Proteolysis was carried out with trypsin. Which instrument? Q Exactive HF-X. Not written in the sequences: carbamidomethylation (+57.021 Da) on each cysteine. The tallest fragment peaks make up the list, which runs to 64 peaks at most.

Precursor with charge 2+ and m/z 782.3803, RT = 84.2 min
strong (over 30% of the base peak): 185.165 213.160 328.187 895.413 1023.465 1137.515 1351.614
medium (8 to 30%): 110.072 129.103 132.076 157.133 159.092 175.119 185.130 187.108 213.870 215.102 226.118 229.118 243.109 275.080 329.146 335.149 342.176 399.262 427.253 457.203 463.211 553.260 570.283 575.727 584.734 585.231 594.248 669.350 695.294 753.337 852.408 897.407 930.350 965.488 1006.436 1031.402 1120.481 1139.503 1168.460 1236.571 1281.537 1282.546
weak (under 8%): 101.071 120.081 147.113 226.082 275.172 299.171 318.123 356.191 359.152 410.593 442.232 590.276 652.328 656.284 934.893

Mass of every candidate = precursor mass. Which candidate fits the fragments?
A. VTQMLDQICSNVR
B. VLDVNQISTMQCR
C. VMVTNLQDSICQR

B fits best. In terms of matched b and y ions, the counts are 1 for A, 14 for B and 2 for C.

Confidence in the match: confident, 99%
Annotation: 101.071 imm Q | 175.119 y1 | 185.165 a2 | 187.108 internal-DV-CO | 213.160 b2 | 215.102 internal-DV | 229.118 internal-LD | 243.109 internal-NQ | 318.123 y2-NH3 | 328.187 b3 | 329.146 internal-DVN | 335.149 y2 | 342.176 internal-VNQ | 356.191 internal-NQI | 399.262 a4 | 427.253 b4 | 442.232 internal-LDVN | 457.203 internal-DVNQ | 463.211 y3 | 594.248 y4 | 652.328 b6-NH3 | 669.350 b6 | 695.294 y5 | 895.413 y7 | 1006.436 y8-NH3 | 1023.465 y8 | 1120.481 y9-NH3 | 1137.515 y9 | 1236.571 y10 | 1351.614 y11
Likely co-fragmented peptide: LANCQFDDVLHTNCYSCAR [z=3] - 185.130 b2 | 299.171 b3 | 656.284 y5 | 930.350 y7 | 1031.402 y8 | 1168.460 y9